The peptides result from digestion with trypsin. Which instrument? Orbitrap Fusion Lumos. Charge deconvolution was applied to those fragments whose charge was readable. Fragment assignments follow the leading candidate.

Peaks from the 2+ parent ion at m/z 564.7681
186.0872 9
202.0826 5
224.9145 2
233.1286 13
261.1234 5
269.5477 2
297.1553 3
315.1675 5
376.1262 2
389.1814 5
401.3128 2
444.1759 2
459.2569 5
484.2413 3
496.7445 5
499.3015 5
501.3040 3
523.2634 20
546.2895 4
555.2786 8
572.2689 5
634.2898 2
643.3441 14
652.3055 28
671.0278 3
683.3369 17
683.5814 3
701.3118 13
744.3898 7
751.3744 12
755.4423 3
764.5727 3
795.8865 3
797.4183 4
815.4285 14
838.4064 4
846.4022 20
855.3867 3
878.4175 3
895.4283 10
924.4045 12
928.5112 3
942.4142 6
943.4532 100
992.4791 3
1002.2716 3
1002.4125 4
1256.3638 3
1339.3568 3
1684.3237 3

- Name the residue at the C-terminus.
  K, that is, lysine.

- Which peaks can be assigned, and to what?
  186.0872 b2; 389.1814 PYQ internal; 484.2413 y4; 555.2786 y5; 683.3369 y6; 846.4022 y7; 943.4532 y8

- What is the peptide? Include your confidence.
  ANPYQASSYK
Match probability: 99%
Not ruled out: none in contention

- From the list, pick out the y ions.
  y4, y5, y6, y7 and y8.